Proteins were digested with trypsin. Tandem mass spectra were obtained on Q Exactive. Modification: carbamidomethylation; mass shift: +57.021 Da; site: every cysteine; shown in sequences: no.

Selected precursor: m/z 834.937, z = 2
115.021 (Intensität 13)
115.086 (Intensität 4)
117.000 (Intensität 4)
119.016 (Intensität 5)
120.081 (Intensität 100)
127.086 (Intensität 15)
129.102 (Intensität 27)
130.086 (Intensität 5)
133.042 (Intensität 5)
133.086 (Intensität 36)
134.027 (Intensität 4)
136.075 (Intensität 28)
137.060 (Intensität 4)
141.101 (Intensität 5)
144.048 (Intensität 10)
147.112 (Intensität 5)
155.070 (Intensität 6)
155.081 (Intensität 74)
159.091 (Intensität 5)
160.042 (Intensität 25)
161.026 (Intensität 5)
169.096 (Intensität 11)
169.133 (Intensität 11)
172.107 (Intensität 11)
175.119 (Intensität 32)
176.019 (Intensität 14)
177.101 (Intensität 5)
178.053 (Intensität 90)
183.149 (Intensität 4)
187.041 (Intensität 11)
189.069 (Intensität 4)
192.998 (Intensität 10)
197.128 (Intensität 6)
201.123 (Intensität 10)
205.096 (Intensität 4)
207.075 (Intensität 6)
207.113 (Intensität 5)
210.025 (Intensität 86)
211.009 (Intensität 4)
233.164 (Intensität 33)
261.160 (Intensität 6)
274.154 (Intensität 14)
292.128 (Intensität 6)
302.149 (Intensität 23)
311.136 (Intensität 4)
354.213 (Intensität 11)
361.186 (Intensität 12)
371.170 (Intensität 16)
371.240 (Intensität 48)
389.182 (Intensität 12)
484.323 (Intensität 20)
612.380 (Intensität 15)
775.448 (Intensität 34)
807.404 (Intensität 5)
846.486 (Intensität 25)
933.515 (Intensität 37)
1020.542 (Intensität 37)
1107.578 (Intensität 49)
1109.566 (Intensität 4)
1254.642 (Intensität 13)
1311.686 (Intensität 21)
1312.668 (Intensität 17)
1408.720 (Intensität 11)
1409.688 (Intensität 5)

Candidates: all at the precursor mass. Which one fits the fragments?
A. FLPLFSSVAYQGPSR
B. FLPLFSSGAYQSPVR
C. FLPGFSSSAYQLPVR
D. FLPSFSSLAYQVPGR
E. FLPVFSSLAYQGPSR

The peptide is FLPGFSSSAYQLPVR (C). In terms of matched b and y ions, the counts are 4 for A, 5 for B, 12 for C, 4 for D and 4 for E.

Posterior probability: 99%
Interpreted peaks:
120.081	imm(F)
155.081	int. PG
1107.578	y10+
371.240	y3+
933.515	y8+
1020.542	y9+
775.448	y6+
233.164	a2+
175.119	y1+
136.075	imm(Y)
846.486	y7+
302.149	int. PGF
484.323	y4+
127.086	int. PG-CO
612.380	y5+
1254.642	y11+
389.182	int. PGFS
354.213	y3-NH3+
1408.720	y13+
169.133	int. PV-CO
292.128	int. YQ
197.128	int. PV
261.160	b2+
177.101	int. GF-CO
205.096	int. GF